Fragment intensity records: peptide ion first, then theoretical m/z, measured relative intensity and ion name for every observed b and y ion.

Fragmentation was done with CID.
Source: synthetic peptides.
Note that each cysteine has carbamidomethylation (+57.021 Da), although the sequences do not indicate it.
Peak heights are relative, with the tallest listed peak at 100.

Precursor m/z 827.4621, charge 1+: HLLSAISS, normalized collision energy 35
251.15 5 b2
364.23 7 b3
451.27 3 b4
522.30 29 b5
577.32 6 y6
635.39 100 b6
690.40 2 y7
722.42 41 b7

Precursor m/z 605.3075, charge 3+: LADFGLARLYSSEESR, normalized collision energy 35
185.13 7 b2
262.15 7 y2
300.16 13 b3
347.65 3 y6++
391.19 5 y3
422.74 12 b8++
429.19 3 y7++
447.22 7 b4
479.28 9 b9++
485.73 2 y8++
504.25 10 b5
520.24 24 y4
560.81 16 b10++
563.78 14 y9++
599.30 11 y10++
617.33 5 b6
647.84 1 b12++
655.84 20 y11++
684.35 45 y12++
688.37 4 b7
694.30 31 y6
712.36 5 b13++
757.88 47 y13++
776.89 7 b14++
815.40 100 y14++
820.40 2 b15++
844.47 4 b8
850.92 34 y15++
857.36 9 y7
957.55 5 b9
970.45 3 y8
1120.61 1 b10

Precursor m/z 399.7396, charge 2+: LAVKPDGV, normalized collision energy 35
175.11 1 y2
185.13 41 b2
284.20 5 b3
307.68 2 y6++
341.20 2 b7++
343.20 1 y7++
387.19 4 y4
515.28 14 y5
614.35 100 y6
624.37 3 b6
681.39 5 b7
685.39 11 y7

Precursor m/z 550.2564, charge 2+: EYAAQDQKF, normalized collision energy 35
166.09 22 y1
293.11 15 b2
294.18 48 y2
333.17 3 y5++
364.15 11 b3
368.68 7 y6++
404.20 41 y7++
422.24 30 y3
435.19 7 b4
467.72 12 b8++
485.74 4 y8++
537.27 100 y4
563.25 8 b5
665.33 78 y5
678.27 19 b6
736.36 71 y6
806.33 16 b7
807.40 58 y7
934.43 14 b8

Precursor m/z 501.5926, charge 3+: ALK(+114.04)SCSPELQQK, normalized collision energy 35
185.13 9 b2
257.65 2 b4++
275.17 2 y2
337.67 2 b5++
371.71 74 y6++
381.18 21 b6++
403.23 5 y3
415.22 11 y7++
427.27 10 b3
429.71 2 b7++
494.23 4 b8++
495.24 25 y8++
514.30 2 b4
516.31 8 y4
538.76 19 y9++
550.77 10 b9++
614.80 22 b10++
645.36 6 y5
659.82 100 y10++
674.33 5 b5
678.83 7 b11++
716.37 5 y11++
742.41 37 y6
761.36 19 b6
829.44 2 y7

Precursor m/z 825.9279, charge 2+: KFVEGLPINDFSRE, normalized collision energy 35
276.17 2 b2
375.24 2 b3
391.19 2 y3
489.24 1 y8++
504.28 5 b4
538.26 15 y4
545.78 2 y9++
561.30 2 b5
638.81 2 y11++
653.29 3 y5
674.39 31 b6
752.40 13 b13++
761.88 6 y13++
767.33 6 y6
771.44 2 b7
880.42 2 y7
884.52 3 b8
977.47 100 y8
998.57 1 b9
1090.55 7 y9
1113.59 9 b10
1147.57 26 y10
1260.66 2 b11
1276.62 12 y11
1375.69 10 y12
1522.75 6 y13

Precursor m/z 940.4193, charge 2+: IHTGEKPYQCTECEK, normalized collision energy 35
276.16 7 y2
352.20 14 b3
382.21 5 b7++
436.19 13 y3
477.69 2 y7++
538.26 20 b5
607.78 4 b10++
666.36 28 b6
671.79 9 y10++
722.83 4 b12++
764.82 10 y12++
802.85 13 b13++
815.35 47 y13++
826.31 18 y6
867.37 43 b14++
883.88 64 y14++
926.47 10 b8
1054.53 6 b9
1214.56 100 b10
1315.61 5 b11
1342.58 22 y10
1444.65 6 b12
1528.64 6 y12
1629.69 17 y13

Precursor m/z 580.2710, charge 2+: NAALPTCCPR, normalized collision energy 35
186.09 8 b2
257.12 29 b3
370.21 34 b4
395.67 5 y6++
432.20 2 y3
452.21 7 y7++
487.73 6 y8++
523.25 2 y9++
790.33 100 y6
903.42 14 y7
974.45 5 y8

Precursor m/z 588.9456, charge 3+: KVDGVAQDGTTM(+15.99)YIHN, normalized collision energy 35
228.17 4 b2
270.12 41 y2
273.64 1 y4++
285.67 3 b6++
343.20 10 b3
347.15 7 y5++
349.70 8 b7++
383.20 18 y3
397.68 27 y6++
400.22 3 b4
407.21 8 b8++
435.72 4 b9++
448.20 11 y7++
476.71 12 y8++
486.24 25 b10++
499.29 47 b5
534.23 21 y9++
536.77 16 b11++
546.27 47 y4
570.32 22 b6
598.26 7 y10++
610.28 22 b12++
633.77 38 y11++
683.31 16 y12++
691.82 26 b13++
693.30 55 y5
698.38 21 b7
711.82 4 y13++
748.36 100 b14++
769.33 8 y14++
794.35 40 y6
813.41 18 b8
816.89 12 b15++
818.87 15 y15++
870.43 7 b9
895.40 7 y7
952.42 5 y8
971.48 11 b10
1067.45 5 y9
1072.53 1 b11

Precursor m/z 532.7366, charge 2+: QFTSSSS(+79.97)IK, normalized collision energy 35
260.20 7 y2
276.13 15 b2
301.13 3 y5++
344.65 4 y6++
377.18 5 b3
395.17 28 y7++
427.20 22 y3
464.21 9 b4
468.71 8 y8++
514.23 100 y4
601.26 34 y5
688.29 47 y6
789.34 43 y7
805.28 3 b7
918.36 8 b8
936.41 3 y8

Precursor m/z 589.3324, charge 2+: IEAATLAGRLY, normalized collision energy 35
182.08 21 y1
243.13 11 b2
295.17 30 y2
314.17 5 b3
385.21 8 b4
397.23 3 y7++
432.75 2 y8++
442.25 37 b9++
451.27 16 y3
468.27 23 y9++
486.26 15 b5
498.80 68 b10++
508.29 100 y4
579.32 77 y5
599.34 12 b6
670.38 36 b7
692.41 36 y6
727.40 5 b8
793.46 35 y7
864.49 10 y8
883.50 44 b9
935.53 20 y9
996.58 52 b10

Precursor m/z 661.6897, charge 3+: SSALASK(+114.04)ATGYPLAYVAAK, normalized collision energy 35
218.15 1 y2
246.11 4 b3
289.19 2 y3
359.19 8 b4
388.26 2 y4
415.72 1 b8++
416.75 100 y8++
430.23 12 b5
466.25 3 b9++
494.76 3 b10++
498.28 15 y9++
517.26 6 b6
526.79 4 y10++
551.32 8 y5
576.29 40 b11++
577.32 13 y11++
612.83 11 y12++
622.36 16 y6
624.81 4 b12++
681.36 3 b13++
716.88 3 b14++
733.90 11 y13++
735.44 12 y7
759.40 5 b7
777.42 40 y14++
798.41 3 b15++
812.94 21 y15++
830.44 6 b8
832.49 96 y8
847.94 3 b16++
869.48 16 y16++
883.46 6 b17++
905.00 21 y17++
918.98 3 b18++
931.48 4 b9
988.51 7 b10
995.56 4 y9
1052.58 6 y10
1151.57 21 b11
1153.63 5 y11